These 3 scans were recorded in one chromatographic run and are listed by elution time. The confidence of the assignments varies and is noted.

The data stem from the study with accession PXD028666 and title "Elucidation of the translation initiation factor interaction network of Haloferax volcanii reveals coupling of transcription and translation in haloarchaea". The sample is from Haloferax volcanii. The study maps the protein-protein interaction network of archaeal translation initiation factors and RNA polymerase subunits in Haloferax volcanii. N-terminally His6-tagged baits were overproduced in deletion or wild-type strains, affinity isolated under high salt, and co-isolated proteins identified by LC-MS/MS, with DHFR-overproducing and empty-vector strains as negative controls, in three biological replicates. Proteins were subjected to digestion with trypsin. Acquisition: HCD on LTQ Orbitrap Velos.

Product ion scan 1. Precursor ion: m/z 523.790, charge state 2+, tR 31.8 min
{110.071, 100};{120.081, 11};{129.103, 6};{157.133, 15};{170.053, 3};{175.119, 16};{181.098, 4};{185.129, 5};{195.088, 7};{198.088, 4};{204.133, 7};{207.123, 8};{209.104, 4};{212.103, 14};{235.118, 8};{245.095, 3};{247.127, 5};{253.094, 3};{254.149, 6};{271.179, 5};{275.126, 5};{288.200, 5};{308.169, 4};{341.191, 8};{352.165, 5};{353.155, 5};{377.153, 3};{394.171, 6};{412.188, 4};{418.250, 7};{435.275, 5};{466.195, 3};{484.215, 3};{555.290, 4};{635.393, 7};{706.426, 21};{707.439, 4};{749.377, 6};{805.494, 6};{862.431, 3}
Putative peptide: unassigned

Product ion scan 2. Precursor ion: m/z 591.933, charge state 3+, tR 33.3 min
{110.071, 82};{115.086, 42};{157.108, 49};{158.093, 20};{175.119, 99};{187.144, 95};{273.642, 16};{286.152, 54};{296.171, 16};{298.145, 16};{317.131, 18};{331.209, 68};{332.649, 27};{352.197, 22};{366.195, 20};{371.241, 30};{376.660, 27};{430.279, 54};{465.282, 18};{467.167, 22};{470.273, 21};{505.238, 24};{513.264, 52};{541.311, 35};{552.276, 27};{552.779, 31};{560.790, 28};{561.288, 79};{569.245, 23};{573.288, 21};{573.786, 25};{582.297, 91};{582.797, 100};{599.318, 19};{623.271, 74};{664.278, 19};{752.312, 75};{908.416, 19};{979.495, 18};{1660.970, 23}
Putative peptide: not identified

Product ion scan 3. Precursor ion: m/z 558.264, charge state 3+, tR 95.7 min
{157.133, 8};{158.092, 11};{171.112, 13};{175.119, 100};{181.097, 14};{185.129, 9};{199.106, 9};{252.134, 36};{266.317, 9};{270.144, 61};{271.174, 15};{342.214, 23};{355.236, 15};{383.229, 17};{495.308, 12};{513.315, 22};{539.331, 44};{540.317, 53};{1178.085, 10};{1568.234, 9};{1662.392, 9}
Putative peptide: unknown